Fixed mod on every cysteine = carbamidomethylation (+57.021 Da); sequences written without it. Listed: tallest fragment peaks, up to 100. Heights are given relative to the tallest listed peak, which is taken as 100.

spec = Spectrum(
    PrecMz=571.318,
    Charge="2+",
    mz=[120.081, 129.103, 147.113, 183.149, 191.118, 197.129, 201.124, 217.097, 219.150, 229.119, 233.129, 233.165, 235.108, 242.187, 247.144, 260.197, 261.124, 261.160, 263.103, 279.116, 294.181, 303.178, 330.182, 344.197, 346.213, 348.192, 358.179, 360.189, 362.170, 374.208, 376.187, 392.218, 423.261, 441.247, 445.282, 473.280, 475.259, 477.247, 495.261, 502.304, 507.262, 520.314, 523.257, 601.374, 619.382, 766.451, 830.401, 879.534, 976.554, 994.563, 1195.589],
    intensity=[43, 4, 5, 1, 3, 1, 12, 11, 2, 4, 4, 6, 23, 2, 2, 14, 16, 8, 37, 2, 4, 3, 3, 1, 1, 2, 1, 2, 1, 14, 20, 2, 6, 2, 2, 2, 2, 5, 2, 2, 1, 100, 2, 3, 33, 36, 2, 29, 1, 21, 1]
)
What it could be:
* FDLFVPYLK	very strong, 99%
Intensity explained: 91% | Cleavages seen: 8 of 8 | Order taken from the database: none
Ion assignments: 147.113: y(1), 260.197: y(2), 423.261: y(3), 520.314: y(4), 619.382: y(5), 766.451: y(6), 879.534: y(7), 994.563: y(8), 263.103: b(2), 376.187: b(3), 523.257: b(4), 129.103: y(1)-H2O, 242.187: y(2)-H2O, 502.304: y(4)-H2O, 976.554: y(8)-H2O, 358.179: b(3)-H2O, 235.108: a(2), 348.192: a(3), 495.261: a(4), 197.129: int VP, 201.124: int DL-CO, 219.150: int FV-CO, 229.119: int DL, 233.129: int PY-CO, 233.165: int LF-CO, 247.144: int FV, 261.124: int PY, 261.160: int LF, 344.197: int FVP, 360.189: int VPY, 374.208: int PYL, 473.280: int VPYL, 475.259: int DLFV, 507.262: int FVPY, 120.081: immonium F

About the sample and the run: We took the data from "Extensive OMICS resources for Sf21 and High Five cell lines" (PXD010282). Species in the dataset: Spodoptera frugiperda and Trichoplusia ni. Conditions of this sample: strain: High Five; material: cells; extract: tryptic peptides, high pH reversed-phase prefractionated; method: MaxQuant Andromeda peak list, HCD FTMS. Proteins were digested with trypsin. Processing: isotope clusters collapsed and converted to charge 1; other peaks left as measured.